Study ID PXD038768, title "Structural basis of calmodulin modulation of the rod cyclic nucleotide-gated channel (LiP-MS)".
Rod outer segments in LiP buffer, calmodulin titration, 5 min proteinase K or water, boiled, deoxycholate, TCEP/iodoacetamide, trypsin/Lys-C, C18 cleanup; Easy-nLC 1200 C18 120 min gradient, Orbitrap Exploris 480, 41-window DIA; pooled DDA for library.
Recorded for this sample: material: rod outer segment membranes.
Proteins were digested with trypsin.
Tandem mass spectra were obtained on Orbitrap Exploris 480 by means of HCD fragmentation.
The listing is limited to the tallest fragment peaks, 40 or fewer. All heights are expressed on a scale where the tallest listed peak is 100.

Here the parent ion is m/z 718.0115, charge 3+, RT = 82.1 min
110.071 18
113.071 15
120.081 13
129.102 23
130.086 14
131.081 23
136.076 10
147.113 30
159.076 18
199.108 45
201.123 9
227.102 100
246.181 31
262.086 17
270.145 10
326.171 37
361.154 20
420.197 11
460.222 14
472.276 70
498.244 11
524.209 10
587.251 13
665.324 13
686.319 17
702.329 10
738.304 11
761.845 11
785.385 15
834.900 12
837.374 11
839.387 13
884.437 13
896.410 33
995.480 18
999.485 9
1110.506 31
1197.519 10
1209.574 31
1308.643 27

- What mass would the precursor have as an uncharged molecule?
  The expression (m/z − 1.00728) × 3 evaluates to 2151.013 Da.

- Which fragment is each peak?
  y1 147.113 | y2 246.181 | y4 472.276 | y6 702.329 | y7 839.387 | y7²⁺ 420.197 | y8 896.410 | y9 995.480 | y9²⁺ 498.244 | y10 1110.506 | y11 1209.574 | y12 1308.643 | y15²⁺ 834.900 | y16²⁺ 884.437 | y18³⁺ 665.324 | b2 159.076 | y1-H2O 129.102 | y1-NH3 130.086 | a2 131.081 | int TP 199.108 | int VT 201.123 | int PE 227.102 | int TC(+57.02) 262.086 | int PEV 326.171 | int VTC(+57.02) 361.154 | int VTC(+57.02)V 460.222 | int PEVTC(+57.02) 587.251 | int PEVTC(+57.02)V 686.319 | Imm-H 110.071

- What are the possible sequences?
  GTPEVTC(+57.02)VVVDVGHDDPEVK
ID confidence: confident, 99%